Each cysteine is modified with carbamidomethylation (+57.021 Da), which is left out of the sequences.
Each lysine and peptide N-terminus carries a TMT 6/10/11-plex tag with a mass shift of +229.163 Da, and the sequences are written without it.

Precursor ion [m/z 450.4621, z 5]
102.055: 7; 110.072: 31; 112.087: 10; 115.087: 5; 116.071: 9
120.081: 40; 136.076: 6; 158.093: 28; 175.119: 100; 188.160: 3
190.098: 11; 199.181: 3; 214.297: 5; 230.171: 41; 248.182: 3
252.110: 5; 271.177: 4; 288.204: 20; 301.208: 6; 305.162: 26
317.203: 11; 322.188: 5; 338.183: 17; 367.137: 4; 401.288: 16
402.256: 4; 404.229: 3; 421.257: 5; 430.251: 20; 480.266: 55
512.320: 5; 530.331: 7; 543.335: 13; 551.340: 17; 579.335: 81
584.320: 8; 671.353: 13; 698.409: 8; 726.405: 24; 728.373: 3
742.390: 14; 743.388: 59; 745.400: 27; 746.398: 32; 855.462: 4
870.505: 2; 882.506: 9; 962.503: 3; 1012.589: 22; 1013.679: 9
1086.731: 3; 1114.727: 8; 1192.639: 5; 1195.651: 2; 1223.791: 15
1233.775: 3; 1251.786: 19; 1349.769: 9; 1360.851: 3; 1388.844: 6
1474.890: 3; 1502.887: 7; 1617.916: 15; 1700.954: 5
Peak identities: 102.055 -> imm. E; 110.072 -> imm. H; 112.087 -> imm. R-17; 158.093 -> y1-17; 175.119 -> y1; 230.171 -> whole tag; 271.177 -> y2-17; 288.204 -> y2; 301.208 -> b1; 367.137 -> int(HND); 401.288 -> y3; 402.256 -> a2; 430.251 -> b2; 512.320 -> y4-18; 530.331 -> y4; 543.335 -> b3; 1013.679 -> b5; 1086.731 -> a6; 1114.727 -> b6; 1223.791 -> a7; 1233.775 -> b7-18; 1251.786 -> b7; 1360.851 -> a8; 1388.844 -> b8; 1474.890 -> a9; 1502.887 -> b9; 1617.916 -> b10; 1700.954 -> b11-18
Suggested sequence: AELIKTHHNDTELIR
Probability correct: 99%
Elemental formula: C93[13C]8H168N26[15N]2O29 | Precursor mass error: +0.0 ppm | From protein: GMP synthase [glutamine-hydrolyzing] (GMPS, P49915) | Position in protein: 385-399 | Organism: Homo sapiens | Neutral mass: 2247.274 Da | Order not shown by the fragments: I4-K5

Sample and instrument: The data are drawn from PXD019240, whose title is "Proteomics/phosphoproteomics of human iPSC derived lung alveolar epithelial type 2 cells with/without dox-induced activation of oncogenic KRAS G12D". The specimen is from Homo sapiens. Sample details: strain: iPSC line with NKX2-1 GFP and SFTPC tdTomato reporters; material: iPSC-derived alveolar epithelial type 2 cells; genotype: doxycycline-inducible KRAS G12D in AAVS1; extract: whole proteome; tmt mix: doxycycline vs vehicle. For digestion, trypsin was used. The mass spectrometer used for acquisition was Q Exactive HF-X. Fragments with a clear isotope pattern were recalculated as singly charged ions.